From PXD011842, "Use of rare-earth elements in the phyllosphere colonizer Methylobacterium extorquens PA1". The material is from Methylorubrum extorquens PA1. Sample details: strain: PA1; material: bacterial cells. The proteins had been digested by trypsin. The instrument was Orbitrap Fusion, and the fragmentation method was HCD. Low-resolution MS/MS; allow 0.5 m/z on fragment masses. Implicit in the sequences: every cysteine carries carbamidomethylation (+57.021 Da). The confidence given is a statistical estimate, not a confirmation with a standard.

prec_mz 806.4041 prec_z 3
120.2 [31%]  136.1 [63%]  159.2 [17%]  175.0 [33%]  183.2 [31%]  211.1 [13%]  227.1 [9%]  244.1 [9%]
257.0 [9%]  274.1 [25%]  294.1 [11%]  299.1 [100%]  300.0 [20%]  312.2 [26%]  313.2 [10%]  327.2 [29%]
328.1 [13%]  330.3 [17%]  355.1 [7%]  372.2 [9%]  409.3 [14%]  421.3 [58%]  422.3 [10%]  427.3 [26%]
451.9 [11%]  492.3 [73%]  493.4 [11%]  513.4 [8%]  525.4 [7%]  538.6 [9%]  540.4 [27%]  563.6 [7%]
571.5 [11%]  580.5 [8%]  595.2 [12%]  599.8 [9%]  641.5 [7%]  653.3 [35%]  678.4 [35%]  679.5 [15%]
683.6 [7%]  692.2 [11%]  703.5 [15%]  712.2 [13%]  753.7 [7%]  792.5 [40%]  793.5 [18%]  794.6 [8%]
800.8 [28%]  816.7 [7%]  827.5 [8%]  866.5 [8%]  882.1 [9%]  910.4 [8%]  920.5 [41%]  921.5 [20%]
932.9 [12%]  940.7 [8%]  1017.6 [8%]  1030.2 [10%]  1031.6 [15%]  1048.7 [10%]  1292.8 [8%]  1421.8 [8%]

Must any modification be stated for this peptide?
No, nothing to report.

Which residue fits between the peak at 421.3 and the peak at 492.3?
It works out to 71.0, which fits alanine (A) (residue mass 71.0).

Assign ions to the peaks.
  120.2 immonium F
  136.1 immonium Y
  159.2 immonium W
  175.0 y1
  211.1 y3^2
  274.1 y2
  299.1 a2
  327.2 b2
  421.3 y3
  422.3 y3+i
  492.3 y4
  493.4 y4+i
  678.4 y5
  679.5 y5+i
  792.5 y6
  793.5 y6+i
  800.8 parent-18^3
  866.5 b7
  920.5 y7
  921.5 y7+i
  1031.6 y8-17
  1048.7 y8
  1421.8 y11-17

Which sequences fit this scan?
1) YYPITDLLFDQQQNWAFVR: very high

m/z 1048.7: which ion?
m/z 1048.7 is assigned as y8, that is, the last 8 residues (QQNWAFVR), charge 1+.